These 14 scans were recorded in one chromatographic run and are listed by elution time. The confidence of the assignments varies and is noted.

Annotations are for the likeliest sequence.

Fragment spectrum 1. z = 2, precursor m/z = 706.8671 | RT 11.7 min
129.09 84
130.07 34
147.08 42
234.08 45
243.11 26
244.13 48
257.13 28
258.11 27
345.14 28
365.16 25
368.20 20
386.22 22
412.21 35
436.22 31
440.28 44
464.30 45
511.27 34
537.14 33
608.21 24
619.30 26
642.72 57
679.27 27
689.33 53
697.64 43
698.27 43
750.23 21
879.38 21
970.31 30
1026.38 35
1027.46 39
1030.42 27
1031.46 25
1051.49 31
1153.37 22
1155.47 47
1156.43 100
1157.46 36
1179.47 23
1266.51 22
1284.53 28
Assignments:
m/z 147.08: y_1
m/z 234.08: y_2
m/z 619.30: y_6
m/z 750.23: y_7
m/z 879.38: y_8
m/z 440.28: y_8++
m/z 1026.38: y_9
m/z 1155.47: y_10
m/z 642.72: y_11++
m/z 257.13: b_2
m/z 386.22: b_3
m/z 129.09: y_1-H2O
m/z 345.14: y_3-NH3
m/z 1266.51: y_11-NH3
m/z 368.20: b_3-H2O
m/z 697.64: parent-H2O++
m/z 698.27: parent-NH3++
Candidates, best first:
- KKEFEMSGLQSK selected as M+1 (prob. 99%)
Calculated monoisotopic mass: 1410.7177 Da
Backbone bonds with an ion: 8 of 11
Protein match: Myosin-1 (MYH1, P12882)
Position in protein: 1086-1097
Species: Homo sapiens

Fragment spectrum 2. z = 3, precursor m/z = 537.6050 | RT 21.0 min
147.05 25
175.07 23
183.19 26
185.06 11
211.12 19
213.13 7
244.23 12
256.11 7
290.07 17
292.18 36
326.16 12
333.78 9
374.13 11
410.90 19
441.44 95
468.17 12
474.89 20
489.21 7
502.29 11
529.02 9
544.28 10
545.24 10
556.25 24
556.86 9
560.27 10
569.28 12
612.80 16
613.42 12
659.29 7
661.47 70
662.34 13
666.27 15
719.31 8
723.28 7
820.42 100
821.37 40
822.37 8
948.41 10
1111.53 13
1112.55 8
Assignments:
m/z 147.05: y_1
m/z 244.23: y_2
m/z 569.28: y_5
m/z 666.27: y_6
m/z 333.78: y_6++
m/z 723.28: y_7
m/z 820.42: y_8
m/z 410.90: y_8++
m/z 948.41: y_9
m/z 474.89: y_9++
m/z 1111.53: y_10
m/z 556.25: y_10++
m/z 612.80: y_11++
m/z 661.47: y_12++
m/z 441.44: y_12+++
m/z 719.31: y_13++
m/z 175.07: b_2
m/z 290.07: b_3
m/z 821.37: y_8 M+1
m/z 1112.55: y_10 M+1
Candidates, best first:
- ACDPIYKPGPPNNPK (prob. 99%)
Calculated monoisotopic mass: 1609.7923 Da
Backbone bonds with an ion: 11 of 14
Protein match: Titin (TTN, Q8WZ42)
Position in protein: 23758-23772
Species: Homo sapiens

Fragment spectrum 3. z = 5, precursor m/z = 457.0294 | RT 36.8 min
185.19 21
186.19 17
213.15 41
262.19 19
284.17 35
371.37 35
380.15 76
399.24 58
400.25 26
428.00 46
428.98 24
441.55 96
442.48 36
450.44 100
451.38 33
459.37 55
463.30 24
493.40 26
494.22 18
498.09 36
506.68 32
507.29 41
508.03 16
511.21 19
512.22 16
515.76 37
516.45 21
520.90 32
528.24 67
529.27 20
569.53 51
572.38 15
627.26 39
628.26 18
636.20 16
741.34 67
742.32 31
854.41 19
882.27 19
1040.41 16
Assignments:
m/z 262.19: y_2
m/z 399.24: y_3
m/z 528.24: y_4
m/z 627.26: y_5
m/z 741.34: y_6
m/z 371.37: y_6++
m/z 854.41: y_7
m/z 463.30: y_8++
m/z 1040.41: y_9
m/z 520.90: y_9++
m/z 569.53: y_10++
m/z 380.15: y_10+++
m/z 459.37: b_7++
m/z 515.76: b_8++
m/z 572.38: b_9++
m/z 511.21: y_4-NH3
m/z 636.20: b_5-NH3
m/z 529.27: y_4 M+1
m/z 628.26: y_5 M+1
m/z 742.32: y_6 M+1
Candidates, best first:
- QSYHHYTLLPDALNVEHSR selected as M+1 (prob. 99%)
Calculated monoisotopic mass: 2279.1083 Da
Backbone bonds with an ion: 11 of 18
Protein match: Nebulin (NEB, P20929)
Position in protein: 1651-1669
Species: Homo sapiens

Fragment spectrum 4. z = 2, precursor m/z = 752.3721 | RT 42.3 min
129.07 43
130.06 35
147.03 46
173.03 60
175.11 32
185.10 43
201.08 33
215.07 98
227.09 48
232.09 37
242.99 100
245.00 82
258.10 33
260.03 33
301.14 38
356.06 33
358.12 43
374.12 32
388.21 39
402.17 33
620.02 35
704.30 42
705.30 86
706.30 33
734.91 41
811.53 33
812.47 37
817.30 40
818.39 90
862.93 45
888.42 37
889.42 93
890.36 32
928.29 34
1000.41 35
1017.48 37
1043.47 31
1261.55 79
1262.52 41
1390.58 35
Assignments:
m/z 147.03: y_1
m/z 388.21: y_3
m/z 705.30: y_6
m/z 818.39: y_7
m/z 889.42: y_8
m/z 1017.48: y_9
m/z 1261.55: y_11
m/z 1390.58: y_12
m/z 242.99: b_2
m/z 358.12: b_3
m/z 129.07: y_1-H2O
m/z 215.07: a_2
m/z 706.30: y_6 M+1
m/z 890.36: y_8 M+1
m/z 1262.52: y_11 M+1
Candidates, best first:
- IEDEQALGMQ(deam)LQK (prob. 80%)
- IEDEQ(deam)ALGMQLQK (prob. 10%)
Protein match: Myosin-1 (MYH1, P12882)
Position in protein: 1098-1110
Species: Homo sapiens

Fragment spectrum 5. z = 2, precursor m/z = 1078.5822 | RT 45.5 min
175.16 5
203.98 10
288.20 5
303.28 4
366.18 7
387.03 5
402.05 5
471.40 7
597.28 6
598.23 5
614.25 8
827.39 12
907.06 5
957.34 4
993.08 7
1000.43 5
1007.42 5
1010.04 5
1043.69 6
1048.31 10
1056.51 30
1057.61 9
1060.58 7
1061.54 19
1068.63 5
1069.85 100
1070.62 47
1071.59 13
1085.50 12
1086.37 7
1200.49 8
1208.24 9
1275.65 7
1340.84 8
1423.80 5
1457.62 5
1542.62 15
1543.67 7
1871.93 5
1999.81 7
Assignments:
m/z 175.16: y_1
m/z 303.28: y_2
m/z 614.25: y_5
m/z 1070.62: y_9
m/z 1457.62: y_12
m/z 471.40: b_4
m/z 827.39: b_7
m/z 1085.50: b_9
m/z 387.03: y_3-NH3
m/z 597.28: y_5-NH3
m/z 1071.59: y_9 M+1
m/z 1086.37: b_9 M+1
Candidates, best first:
- RKGEVQEEEPFVLPLTQR selected as M+1 (prob. 95%)
Calculated monoisotopic mass: 2154.1433 Da
Backbone bonds with an ion: 7 of 17
Protein match: Titin (TTN, Q8WZ42)
Position in protein: 15663-15680
Species: Homo sapiens

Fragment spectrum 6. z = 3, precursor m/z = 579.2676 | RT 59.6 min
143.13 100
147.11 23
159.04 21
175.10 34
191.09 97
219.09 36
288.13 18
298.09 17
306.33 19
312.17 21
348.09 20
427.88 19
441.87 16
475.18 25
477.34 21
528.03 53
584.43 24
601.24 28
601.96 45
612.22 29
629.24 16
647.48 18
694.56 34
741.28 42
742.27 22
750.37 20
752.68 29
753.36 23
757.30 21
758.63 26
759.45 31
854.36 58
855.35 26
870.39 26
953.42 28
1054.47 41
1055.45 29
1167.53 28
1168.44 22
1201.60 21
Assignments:
m/z 175.10: y_1
m/z 312.17: y_2
m/z 475.18: y_3
m/z 612.22: y_4
m/z 741.28: y_5
m/z 854.36: y_6
m/z 427.88: y_6++
m/z 953.42: y_7
m/z 477.34: y_7++
m/z 1054.47: y_8
m/z 528.03: y_8++
m/z 1201.60: y_9
m/z 601.24: y_9++
m/z 694.56: y_10++
m/z 758.63: y_11++
m/z 219.09: b_2
m/z 348.09: b_3
m/z 191.09: a_2
m/z 159.04: immonium W
m/z 742.27: y_5 M+1
m/z 855.35: y_6 M+1
m/z 1055.45: y_8 M+1
Candidates, best first:
- SMEWFTVIEHYHR selected as M+1 (prob. 50%)

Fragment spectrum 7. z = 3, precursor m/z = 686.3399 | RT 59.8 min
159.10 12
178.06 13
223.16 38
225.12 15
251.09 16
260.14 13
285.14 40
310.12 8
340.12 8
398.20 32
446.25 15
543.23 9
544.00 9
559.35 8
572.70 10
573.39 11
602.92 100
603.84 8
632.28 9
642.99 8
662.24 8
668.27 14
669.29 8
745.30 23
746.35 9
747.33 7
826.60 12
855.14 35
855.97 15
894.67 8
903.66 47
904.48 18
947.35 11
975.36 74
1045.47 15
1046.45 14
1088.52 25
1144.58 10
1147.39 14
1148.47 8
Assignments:
m/z 260.14: y_2
m/z 446.25: y_3
m/z 559.35: y_4
m/z 1045.47: y_8
m/z 1144.58: y_9
m/z 572.70: y_9++
m/z 855.14: y_14++
m/z 903.66: y_15++
m/z 602.92: y_15+++
m/z 632.28: y_16+++
m/z 251.09: b_2
m/z 223.16: a_2
m/z 745.30: y_5 or y_12++
m/z 159.10: immonium W
Candidates, best first:
- YSPGYN(deam)TEVGDKWIWLK (prob. 75%)
- YSPGYNTEVGDKWIWLK selected as M+1 (prob. 10%)
Protein match: NADH dehydrogenase [ubiquinone] 1 alpha subcomplex subunit 10, mitochondrial (NDUFA10, O95299)
Position in protein: 339-355
Species: Homo sapiens

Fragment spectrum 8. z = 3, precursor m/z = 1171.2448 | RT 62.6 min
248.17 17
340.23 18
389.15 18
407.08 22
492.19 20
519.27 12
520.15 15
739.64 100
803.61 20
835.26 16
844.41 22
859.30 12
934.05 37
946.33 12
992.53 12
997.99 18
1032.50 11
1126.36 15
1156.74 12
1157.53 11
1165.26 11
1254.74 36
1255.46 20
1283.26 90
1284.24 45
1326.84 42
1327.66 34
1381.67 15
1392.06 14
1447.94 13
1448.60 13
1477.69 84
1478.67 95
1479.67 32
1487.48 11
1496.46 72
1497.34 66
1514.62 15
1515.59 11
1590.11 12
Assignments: none made
Candidates, best first: no confident match

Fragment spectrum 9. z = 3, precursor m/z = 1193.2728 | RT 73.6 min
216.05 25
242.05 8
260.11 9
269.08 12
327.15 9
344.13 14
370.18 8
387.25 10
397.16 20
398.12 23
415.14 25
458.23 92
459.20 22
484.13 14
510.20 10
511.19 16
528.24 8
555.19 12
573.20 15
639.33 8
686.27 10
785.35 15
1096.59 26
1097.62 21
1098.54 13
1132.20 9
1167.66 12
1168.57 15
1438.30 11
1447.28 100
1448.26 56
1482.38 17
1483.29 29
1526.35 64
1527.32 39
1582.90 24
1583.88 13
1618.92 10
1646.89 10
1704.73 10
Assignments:
m/z 260.11: y_2
m/z 458.23: y_4
m/z 573.20: y_5
m/z 785.35: y_7
m/z 1096.59: y_10
m/z 1167.66: y_11
m/z 1482.38: y_27++
m/z 216.05: b_2
m/z 344.13: b_4
m/z 415.14: b_5
m/z 528.24: b_6
m/z 242.05: y_2-H2O
m/z 555.19: y_5-H2O
m/z 269.08: b_3-H2O
m/z 327.15: b_4-NH3
m/z 397.16: b_5-H2O
m/z 398.12: b_5-NH3
m/z 510.20: b_6-H2O
m/z 511.19: b_6-NH3
m/z 686.27: b_8 or y_6
m/z 459.20: y_4 M+1
m/z 1097.62: y_10 M+1
Candidates, best first:
- NTAGAISAPSESTETIICKDEYEAPTIVLDPTIK (prob. 90%)
Calculated monoisotopic mass: 3576.7757 Da
Backbone bonds with an ion: 11 of 33
Protein match: Titin (TTN, Q8WZ42)
Position in protein: 21279-21312
Species: Homo sapiens

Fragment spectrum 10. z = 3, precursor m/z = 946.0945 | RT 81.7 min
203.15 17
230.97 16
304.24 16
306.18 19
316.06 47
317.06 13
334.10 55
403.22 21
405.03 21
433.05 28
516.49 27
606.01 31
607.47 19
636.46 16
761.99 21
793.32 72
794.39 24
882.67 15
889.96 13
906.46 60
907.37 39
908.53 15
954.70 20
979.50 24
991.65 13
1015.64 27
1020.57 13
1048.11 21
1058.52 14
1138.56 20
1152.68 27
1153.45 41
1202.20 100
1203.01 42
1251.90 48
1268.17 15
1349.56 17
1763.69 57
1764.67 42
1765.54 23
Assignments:
m/z 304.24: y_2
m/z 403.22: y_3
m/z 516.49: y_4
m/z 793.32: y_6
m/z 906.46: y_7
m/z 1349.56: y_12
m/z 1763.69: y_16
m/z 882.67: y_16++
m/z 979.50: y_18++
m/z 1152.68: y_20++
m/z 1202.20: y_21++
m/z 1251.90: y_22++
m/z 203.15: b_2
m/z 334.10: b_3
m/z 433.05: b_4
m/z 316.06: b_3-H2O
m/z 306.18: a_3
m/z 794.39: y_6 M+1
m/z 907.37: y_7 M+1
m/z 1764.67: y_16 M+1
Candidates, best first:
- DSMVVC(cam)WGHPDSDGGSEIINYIVER selected as M+1 (prob. 85%)
Calculated monoisotopic mass: 2834.2640 Da
Backbone bonds with an ion: 12 of 24
Protein match: Titin (TTN, Q8WZ42)
Position in protein: 22596-22620
Species: Homo sapiens

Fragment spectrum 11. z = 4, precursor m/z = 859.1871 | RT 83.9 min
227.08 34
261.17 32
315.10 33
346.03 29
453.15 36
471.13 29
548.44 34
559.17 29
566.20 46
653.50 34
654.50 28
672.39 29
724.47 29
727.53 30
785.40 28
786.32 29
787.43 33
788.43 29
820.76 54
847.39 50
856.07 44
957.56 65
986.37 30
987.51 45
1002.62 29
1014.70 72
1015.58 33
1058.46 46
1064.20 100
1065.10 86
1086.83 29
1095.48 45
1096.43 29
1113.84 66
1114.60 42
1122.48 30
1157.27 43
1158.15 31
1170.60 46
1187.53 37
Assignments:
m/z 227.08: y_2
m/z 453.15: y_4
m/z 471.13: y_10++
m/z 727.53: y_15++
m/z 785.40: y_16++
m/z 856.07: y_18++
m/z 1014.70: y_21++
m/z 1064.20: y_22++
m/z 1113.84: y_23++
m/z 315.10: b_3
m/z 724.47: b_8
m/z 1095.48: b_13
m/z 1096.43: b_13 M+1
Candidates, best first:
- AENPLGAASAAAALVVDSDAADTASRPGTSTAALLAH (prob. 90%)
Calculated monoisotopic mass: 3432.7121 Da
Backbone bonds with an ion: 12 of 36
Protein match: Obscurin (OBSCN, Q5VST9)
Position in protein: 186-222
Species: Homo sapiens

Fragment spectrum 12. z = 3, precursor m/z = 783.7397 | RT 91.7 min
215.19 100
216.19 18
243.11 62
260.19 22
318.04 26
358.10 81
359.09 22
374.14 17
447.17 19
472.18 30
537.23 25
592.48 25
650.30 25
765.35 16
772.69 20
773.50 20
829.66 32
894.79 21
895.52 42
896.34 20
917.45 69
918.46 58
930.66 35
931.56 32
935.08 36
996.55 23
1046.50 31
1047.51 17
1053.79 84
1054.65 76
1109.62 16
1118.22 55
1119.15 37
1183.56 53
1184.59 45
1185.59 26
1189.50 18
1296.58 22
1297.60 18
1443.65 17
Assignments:
m/z 260.19: y_2
m/z 374.14: y_3
m/z 537.23: y_4
m/z 650.30: y_5
m/z 917.45: y_8
m/z 1046.50: y_9
m/z 1183.56: y_10
m/z 592.48: y_10++
m/z 1296.58: y_11
m/z 1443.65: y_12
m/z 772.69: y_13++
m/z 829.66: y_14++
m/z 894.79: y_15++
m/z 930.66: y_16++
m/z 1053.79: y_18++
m/z 1118.22: y_19++
m/z 243.11: b_2
m/z 358.10: b_3
m/z 765.35: b_13++
m/z 215.19: a_2
m/z 359.09: b_3 M+1
m/z 1047.51: y_9 M+1
m/z 1184.59: y_10 M+1
m/z 1297.60: y_11 M+1
Candidates, best first:
- IEDMAMLTFLHEPAVLYNLK selected as M+1 (prob. 85%)
Calculated monoisotopic mass: 2347.1956 Da
Backbone bonds with an ion: 17 of 19
Protein match: Myosin-7 (MYH7, P12883)
Position in protein: 87-106
Species: Homo sapiens

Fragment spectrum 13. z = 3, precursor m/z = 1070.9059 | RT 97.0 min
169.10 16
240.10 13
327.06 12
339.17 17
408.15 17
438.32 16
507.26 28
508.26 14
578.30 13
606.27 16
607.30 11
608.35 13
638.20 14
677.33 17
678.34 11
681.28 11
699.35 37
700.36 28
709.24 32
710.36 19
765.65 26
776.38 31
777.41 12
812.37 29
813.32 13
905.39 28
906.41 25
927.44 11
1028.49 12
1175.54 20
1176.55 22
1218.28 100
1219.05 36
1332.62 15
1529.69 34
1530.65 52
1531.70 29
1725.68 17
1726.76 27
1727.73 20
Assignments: none made
Candidates, best first: unknown

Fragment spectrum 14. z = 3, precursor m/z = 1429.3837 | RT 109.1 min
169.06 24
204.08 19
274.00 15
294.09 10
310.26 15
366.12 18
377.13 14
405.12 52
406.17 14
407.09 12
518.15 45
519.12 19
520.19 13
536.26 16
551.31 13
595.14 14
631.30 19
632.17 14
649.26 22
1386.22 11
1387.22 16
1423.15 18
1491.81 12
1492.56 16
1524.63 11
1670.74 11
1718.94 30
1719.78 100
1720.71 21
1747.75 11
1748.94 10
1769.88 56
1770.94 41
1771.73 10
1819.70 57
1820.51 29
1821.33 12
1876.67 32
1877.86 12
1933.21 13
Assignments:
m/z 595.14: y_4
m/z 1524.63: y_13
m/z 1492.56: y_26++
m/z 1670.74: y_29++
m/z 1719.78: y_30++
m/z 1769.88: y_31++
m/z 1819.70: y_32++
m/z 1386.22: y_37+++
m/z 536.26: b_5
m/z 649.26: b_6
m/z 405.12: b_4-H2O
m/z 518.15: b_5-H2O
m/z 631.30: b_6-H2O
m/z 406.17: b_4-H2O M+1
m/z 519.12: b_5-H2O M+1
Candidates, best first:
- EPPVLIVTPLEDQQVFVGDRVEMAVEVSEEGAQ(deam)VMWMK (prob. 15%)
- EPPVLIVTPLEDQQVFVGDRVEMAVEVSEEGAQVMWMK selected as M+1 (prob. 10%)

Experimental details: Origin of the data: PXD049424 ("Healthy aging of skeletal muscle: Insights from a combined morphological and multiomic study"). organism=Homo sapiens. Protease for the digest: trypsin. Acquisition details: instrument Orbitrap Fusion Lumos, fragmentation HCD. Fragment tolerance: 0.5 m/z.